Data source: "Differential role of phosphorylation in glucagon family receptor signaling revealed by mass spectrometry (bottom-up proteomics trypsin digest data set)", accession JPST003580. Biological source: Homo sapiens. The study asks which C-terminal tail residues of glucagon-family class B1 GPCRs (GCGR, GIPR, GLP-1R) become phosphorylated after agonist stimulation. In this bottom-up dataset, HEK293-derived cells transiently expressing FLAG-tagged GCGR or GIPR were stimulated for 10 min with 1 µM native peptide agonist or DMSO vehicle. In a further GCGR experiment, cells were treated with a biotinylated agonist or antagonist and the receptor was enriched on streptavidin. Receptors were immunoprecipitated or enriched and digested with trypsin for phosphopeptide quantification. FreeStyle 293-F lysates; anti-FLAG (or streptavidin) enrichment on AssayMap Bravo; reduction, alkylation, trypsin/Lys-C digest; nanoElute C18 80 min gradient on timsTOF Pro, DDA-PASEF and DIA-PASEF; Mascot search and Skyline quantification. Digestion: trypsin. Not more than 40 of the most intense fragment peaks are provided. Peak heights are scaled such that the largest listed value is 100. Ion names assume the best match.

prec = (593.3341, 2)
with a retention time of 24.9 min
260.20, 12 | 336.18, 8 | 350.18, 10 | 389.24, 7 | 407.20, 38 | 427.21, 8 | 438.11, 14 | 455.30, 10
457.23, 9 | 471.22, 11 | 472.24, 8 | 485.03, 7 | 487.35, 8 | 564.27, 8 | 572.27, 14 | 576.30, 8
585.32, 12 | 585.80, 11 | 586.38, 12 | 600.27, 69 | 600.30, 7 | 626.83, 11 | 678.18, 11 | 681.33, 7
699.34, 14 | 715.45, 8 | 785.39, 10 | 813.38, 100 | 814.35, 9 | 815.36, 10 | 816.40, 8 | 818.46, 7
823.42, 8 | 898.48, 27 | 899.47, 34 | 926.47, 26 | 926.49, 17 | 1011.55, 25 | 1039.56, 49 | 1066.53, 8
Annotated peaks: 260.20 y(2) +LK; 586.38 y(5) +VNI; 600.27 b(4); 699.34 b(5) +V; 350.18 b(5)(2+); 813.38 b(6) +N; 407.20 b(6)(2+); 926.47 b(7) +I; 1039.56 b(8) +L; 1011.55 y(8)-18; 681.33 b(5)-18; 785.39 a(6); 471.22 int. QEVN
Interpretation: RE(cam)QEVNILK (0.20); alternatively REQE(cam)VNILK (0.20); alternatively (cam)-REQEVNILK (0.15)
Neutral mass: 1184.654 Da